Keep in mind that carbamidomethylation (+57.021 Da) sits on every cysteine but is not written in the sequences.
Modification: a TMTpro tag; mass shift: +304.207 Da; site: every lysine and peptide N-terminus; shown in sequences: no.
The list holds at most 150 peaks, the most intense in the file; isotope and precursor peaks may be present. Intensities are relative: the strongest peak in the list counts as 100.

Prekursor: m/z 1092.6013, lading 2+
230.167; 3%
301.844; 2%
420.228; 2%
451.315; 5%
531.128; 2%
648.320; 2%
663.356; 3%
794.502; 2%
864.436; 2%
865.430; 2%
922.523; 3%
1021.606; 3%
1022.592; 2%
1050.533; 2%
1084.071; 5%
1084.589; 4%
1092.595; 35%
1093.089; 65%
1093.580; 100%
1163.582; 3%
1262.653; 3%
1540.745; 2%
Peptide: GSVDSNWIVGATLEK
Assignment confidence: 99%
Modifications: only the fixed ones; Molecular formula: C85[13C]14H160N20[15N]4O30; Mass error: -9.3 ppm; Explained intensity: 51%; Bonds covered: 7 of 14; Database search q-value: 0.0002; Order taken from the database: G1-D4, S5-N6, G10-A11, T12-E14
Marked peaks:
y1+	451.315
y4+	794.502
y7+	1021.606
b4+	663.356
b6+	864.436
b7+	1050.533
b8+	1163.582
b9+	1262.653
p-NH3++	1084.071
p++	1092.595
p++ 13C	1093.089

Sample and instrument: Organisms in this study: Homo sapiens and Bos taurus. Sample conditions: strain: Expi293; material: cell line tryptic peptides; treatment: Tris quench. The digest was prepared with trypsin. Acquisition details: instrument Orbitrap Ascend, fragmentation HCD.